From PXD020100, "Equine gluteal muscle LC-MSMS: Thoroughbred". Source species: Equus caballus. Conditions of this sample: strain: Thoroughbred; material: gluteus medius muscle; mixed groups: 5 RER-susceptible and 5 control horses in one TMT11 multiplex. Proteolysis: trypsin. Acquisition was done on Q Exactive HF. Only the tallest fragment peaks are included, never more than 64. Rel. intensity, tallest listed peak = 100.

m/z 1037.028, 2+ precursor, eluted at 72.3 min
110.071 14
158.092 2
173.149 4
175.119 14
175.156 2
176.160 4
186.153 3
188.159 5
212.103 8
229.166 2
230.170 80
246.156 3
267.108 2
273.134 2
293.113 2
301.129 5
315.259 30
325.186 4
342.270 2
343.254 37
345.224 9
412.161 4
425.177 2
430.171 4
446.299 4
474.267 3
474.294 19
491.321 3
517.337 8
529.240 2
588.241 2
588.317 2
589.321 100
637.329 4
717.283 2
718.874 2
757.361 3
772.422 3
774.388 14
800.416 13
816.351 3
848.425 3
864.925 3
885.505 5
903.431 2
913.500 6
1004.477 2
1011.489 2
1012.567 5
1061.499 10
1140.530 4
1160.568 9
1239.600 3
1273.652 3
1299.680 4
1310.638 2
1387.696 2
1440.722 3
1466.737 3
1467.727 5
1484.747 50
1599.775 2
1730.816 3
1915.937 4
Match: [+229.1629]-IMDPNIVGTEHYEVAR (99%)
Molecular formula: C88[13C]4H146N23[15N]O28S
Share of listed intensity explained: 88%
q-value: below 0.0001
Order not fixed by the main ion series: none
Fragment matches:
110.071 14 immonium H
158.092 2 y1-NH3
173.149 4 ?
175.119 14 y1
175.156 2 ?
176.160 4 ?
186.153 3 ?
188.159 5 ?
212.103 8 internal PN
229.166 2 ?
230.170 80 tag ion
246.156 3 y2
267.108 2 internal EH
273.134 2 internal HY-CO
293.113 2 internal YE
301.129 5 internal HY
315.259 30 a1
325.186 4 internal PNI
342.270 2 ?
343.254 37 b1
345.224 9 y3
412.161 4 internal EHY-H2O
425.177 2 internal GTEH
430.171 4 internal EHY
446.299 4 a2
474.267 3 y4
474.294 19 b2
491.321 3 ?
517.337 8 ?
529.240 2 internal HYEV
588.241 2 ?
588.317 2 ?
589.321 100 b3
637.329 4 y5
717.283 2 ?
718.874 2 b11^2+
757.361 3 y6-NH3
772.422 3 a5
774.388 14 y6
800.416 13 b5
816.351 3 ?
848.425 3 ?
864.925 3 b13^2+
885.505 5 a6
903.431 2 y7
913.500 6 b6
1004.477 2 y8
1011.489 2 ?
1012.567 5 b7
1061.499 10 y9
1140.530 4 ?
1160.568 9 y10
1239.600 3 ?
1273.652 3 y11
1299.680 4 b10
1310.638 2 ?
1387.696 2 y12
1440.722 3 ?
1466.737 3 y13-H2O
1467.727 5 y13-NH3
1484.747 50 y13
1599.775 2 ?
1730.816 3 y15
1915.937 4 ?